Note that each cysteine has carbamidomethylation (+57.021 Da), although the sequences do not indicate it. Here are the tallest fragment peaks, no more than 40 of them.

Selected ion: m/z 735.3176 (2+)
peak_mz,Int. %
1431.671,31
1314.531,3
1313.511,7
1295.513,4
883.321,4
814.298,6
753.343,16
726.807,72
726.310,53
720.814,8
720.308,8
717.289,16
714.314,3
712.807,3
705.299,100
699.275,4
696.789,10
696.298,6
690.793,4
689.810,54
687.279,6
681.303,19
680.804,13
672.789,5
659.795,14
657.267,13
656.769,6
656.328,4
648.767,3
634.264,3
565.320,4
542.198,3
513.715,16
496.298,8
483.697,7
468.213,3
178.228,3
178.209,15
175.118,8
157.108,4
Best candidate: unidentified
Neutral mass: 1468.621 Da

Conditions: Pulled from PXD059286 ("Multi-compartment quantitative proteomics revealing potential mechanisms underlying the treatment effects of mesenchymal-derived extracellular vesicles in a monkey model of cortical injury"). Taxonomy: Macaca mulatta. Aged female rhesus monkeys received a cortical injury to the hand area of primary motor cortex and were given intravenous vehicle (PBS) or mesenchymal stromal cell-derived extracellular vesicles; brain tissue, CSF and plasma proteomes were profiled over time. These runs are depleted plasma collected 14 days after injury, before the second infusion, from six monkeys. Digest: trypsin. MS instrument: Orbitrap Fusion Lumos | fragmentation: HCD.